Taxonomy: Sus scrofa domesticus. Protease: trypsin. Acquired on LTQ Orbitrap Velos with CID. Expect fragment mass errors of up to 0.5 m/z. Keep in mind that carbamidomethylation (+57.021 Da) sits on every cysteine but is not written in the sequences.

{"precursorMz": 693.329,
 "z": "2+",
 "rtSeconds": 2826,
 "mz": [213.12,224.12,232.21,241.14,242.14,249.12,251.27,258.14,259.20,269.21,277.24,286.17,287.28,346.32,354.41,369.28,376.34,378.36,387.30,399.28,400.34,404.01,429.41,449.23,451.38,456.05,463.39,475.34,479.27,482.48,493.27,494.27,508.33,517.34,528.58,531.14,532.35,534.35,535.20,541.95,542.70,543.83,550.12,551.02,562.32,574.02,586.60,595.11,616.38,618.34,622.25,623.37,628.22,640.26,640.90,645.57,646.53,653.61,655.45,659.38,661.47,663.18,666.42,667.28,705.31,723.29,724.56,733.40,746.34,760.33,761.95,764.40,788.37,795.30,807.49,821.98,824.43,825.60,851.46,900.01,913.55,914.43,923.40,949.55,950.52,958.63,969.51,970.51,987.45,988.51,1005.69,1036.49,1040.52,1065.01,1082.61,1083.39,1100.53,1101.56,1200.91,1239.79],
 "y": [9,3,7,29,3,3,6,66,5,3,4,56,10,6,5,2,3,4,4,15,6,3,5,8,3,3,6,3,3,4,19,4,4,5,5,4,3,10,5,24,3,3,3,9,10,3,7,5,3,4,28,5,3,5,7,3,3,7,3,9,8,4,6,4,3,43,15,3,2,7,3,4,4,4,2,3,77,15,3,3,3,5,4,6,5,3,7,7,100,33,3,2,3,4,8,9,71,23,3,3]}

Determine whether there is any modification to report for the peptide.
Yes, the peptide carries oxidation on M8.

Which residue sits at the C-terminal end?
R = arginine.

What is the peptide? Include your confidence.
WVIYTTEM(+15.99)NGR (high, 99%)

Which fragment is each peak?
232.21 = y2; 258.14 = a2; 286.17 = b2; 346.32 = y3; 399.28 = b3; 493.27 = y4; 534.35 = a4; 541.95 = y9-H2O(2+); 551.02 = y9(2+); 562.32 = b4; 622.25 = y5; 623.37 = y5 iso1; 705.31 = y6-H2O; 723.29 = y6; 746.34 = b6-H2O; 764.40 = b6; 824.43 = y7; 825.60 = y7 iso1; 969.51 = y8-H2O; 987.45 = y8; 988.51 = y8 iso1; 1040.52 = b8; 1082.61 = y9-H2O; 1100.53 = y9; 1101.56 = y9 iso1

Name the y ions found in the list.
y2, y3, y4, y5, y6, y7, y8 and y9.

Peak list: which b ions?
b2, b3, b4, b6 and b8.

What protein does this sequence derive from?
NADH dehydrogenase [ubiquinone] 1 alpha subcomplex subunit 12 (NDUFA12, A0A8D1CP28), residues 61 to 71; number of other genes with the same peptide: 2.